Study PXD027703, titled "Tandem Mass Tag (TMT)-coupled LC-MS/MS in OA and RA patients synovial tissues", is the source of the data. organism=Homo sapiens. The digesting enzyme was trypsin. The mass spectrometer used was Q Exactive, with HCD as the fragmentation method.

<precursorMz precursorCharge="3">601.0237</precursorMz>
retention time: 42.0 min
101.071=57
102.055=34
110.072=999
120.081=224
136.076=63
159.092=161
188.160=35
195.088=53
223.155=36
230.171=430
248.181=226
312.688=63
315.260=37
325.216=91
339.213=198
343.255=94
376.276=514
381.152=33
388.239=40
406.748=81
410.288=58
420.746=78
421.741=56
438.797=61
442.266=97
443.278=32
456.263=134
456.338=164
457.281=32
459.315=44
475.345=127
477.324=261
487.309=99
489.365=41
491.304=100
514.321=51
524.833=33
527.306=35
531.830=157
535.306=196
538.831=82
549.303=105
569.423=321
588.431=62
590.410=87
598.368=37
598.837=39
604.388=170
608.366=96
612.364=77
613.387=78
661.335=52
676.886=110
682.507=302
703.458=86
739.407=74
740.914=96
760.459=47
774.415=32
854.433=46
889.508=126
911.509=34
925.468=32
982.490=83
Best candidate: [TMT6plex]-LLLLHGADMMTK[TMT6plex]
Match confidence: 0.99
Elemental formula: C75[13C]8H143N17[15N]2O20S2
Calculated mass: 1800.0407 Da
Error: +4.7 ppm
Intensity explained: 51%
Backbone bonds with an ion: 11 of 11
Assignments: 376.276 = y1+, 477.324 = y2+, 608.366 = y3+, 739.407 = y4+, 854.433 = y5+, 925.468 = y6+, 982.490 = y7+, 343.255 = b1+, 456.338 = b2+, 569.423 = b3+, 682.507 = b4+, 410.288 = b5++, 438.797 = b6++, 531.830 = b8++, 459.315 = y2-H2O+, 315.260 = a1+, 195.088 = internal-HG, 381.152 = internal-HGAD, 110.072 = imm H, 230.171 = cleaved tag